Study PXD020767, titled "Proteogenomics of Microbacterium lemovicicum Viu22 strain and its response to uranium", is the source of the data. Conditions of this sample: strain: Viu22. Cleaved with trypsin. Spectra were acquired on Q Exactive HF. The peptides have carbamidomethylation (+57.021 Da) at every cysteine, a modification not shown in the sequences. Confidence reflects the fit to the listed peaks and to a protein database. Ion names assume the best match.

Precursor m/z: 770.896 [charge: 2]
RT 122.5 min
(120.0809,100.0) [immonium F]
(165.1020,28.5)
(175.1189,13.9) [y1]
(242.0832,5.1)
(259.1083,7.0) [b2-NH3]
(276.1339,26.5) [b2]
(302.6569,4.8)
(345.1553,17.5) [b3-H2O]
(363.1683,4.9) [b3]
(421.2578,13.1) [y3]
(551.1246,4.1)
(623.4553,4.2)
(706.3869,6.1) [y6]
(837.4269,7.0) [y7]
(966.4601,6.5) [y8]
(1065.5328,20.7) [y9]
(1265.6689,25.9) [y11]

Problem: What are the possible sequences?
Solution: FQSIVEMGLDFVR
Confidence: high, 99%